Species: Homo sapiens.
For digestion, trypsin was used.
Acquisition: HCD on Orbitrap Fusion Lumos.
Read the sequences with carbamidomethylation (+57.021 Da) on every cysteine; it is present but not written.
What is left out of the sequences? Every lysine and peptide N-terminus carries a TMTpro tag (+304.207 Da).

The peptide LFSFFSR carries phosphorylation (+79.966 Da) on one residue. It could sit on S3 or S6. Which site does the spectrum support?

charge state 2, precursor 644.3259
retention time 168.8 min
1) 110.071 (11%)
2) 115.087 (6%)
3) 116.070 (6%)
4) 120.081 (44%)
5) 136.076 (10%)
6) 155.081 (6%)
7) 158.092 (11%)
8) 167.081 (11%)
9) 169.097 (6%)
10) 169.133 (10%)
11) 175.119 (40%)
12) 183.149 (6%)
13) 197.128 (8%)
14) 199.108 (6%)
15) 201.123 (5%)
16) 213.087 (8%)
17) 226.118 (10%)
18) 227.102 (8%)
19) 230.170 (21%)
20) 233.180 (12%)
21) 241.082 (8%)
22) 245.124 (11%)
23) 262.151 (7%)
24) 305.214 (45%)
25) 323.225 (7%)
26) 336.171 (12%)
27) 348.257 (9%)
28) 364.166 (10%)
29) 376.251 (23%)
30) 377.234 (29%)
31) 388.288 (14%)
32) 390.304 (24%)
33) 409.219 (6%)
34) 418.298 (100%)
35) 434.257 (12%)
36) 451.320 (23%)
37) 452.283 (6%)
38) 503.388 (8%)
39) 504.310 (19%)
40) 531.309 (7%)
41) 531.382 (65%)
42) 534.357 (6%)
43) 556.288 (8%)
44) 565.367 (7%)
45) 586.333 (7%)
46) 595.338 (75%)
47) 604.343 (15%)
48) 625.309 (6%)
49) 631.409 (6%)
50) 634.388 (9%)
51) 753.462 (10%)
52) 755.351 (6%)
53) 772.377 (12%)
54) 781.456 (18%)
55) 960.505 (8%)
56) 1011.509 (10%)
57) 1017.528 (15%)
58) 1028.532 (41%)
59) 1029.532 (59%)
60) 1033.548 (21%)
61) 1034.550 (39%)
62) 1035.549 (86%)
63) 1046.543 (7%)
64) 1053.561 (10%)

The assignment to S3 agrees with y2 at 262.151, y3 at 409.219 and y4 at 556.288, while the assignment to S6 does not. The modification is located at S3, i.e. LFS(ph)FFSR.

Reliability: very high, 99%
Matched peaks: 120.08 -> Imm-F, 158.09 -> y1-NH3, 175.12 -> y1, 245.12 -> y2-NH3, 262.15 -> y2, 305.21 -> tag ion, 390.30 -> a1, 409.22 -> y3, 418.30 -> b1, 556.29 -> y4, 565.37 -> b2, 595.34 -> prec-H3PO4 2+, 625.31 -> y5-H3PO4, 634.39 -> b3-H3PO4, 772.38 -> y6-H3PO4, 781.46 -> b4-H3PO4